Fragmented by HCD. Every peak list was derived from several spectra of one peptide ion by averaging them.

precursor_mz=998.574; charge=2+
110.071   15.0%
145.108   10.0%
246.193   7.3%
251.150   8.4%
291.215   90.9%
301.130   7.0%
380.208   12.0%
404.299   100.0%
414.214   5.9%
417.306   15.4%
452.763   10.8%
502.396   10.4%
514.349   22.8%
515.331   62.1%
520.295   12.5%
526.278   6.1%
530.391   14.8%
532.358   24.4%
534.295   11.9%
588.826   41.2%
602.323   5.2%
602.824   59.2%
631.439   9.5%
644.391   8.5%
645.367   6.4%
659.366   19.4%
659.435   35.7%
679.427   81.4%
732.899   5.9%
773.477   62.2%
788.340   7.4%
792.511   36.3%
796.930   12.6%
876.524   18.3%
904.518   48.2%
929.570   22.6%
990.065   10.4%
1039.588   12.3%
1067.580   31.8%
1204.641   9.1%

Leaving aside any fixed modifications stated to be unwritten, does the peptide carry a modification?
Yes, it bears an iTRAQ 4-plex tag on the N-terminus, an iTRAQ 4-plex tag on K1 and an iTRAQ 4-plex tag on K12.

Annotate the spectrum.
y1 = 291.215, y2 = 404.299, y3 = 532.358, y4 = 679.427, y5 = 792.511, y6 = 929.570, b1 = 417.306, b2 = 530.391, b3 = 659.435, b4 = 773.477, b5 = 904.518, b6 = 1067.580, b6++ = 534.295, b7 = 1204.641, b7++ = 602.824, b8++ = 659.366, b9++ = 732.899, b10++ = 796.930, y3-H2O = 514.349, y3-NH3 = 515.331, a2 = 502.396, a3 = 631.439, a5 = 876.524, a6 = 1039.588, prec-NH3++ = 990.065, internal-HL = 251.150, internal-YH = 301.130, internal-YHL = 414.214, internal-HLFQ = 526.278, immonium H = 110.071, cleaved tag = 145.108

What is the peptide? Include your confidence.
(itraq4)-K(itraq4)LENMYHLFQLK(itraq4)
Probability: 0.99
Runners-up: none

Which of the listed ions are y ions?
y1, y2, y3, y4, y5 and y6.

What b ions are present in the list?
b1, b2, b3, b4, b5, b6, b7, b8, b9 and b10.

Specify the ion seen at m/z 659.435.
The ion observed at m/z 659.435 is b3. It represents the first 3 residues (KLE), charge 1+.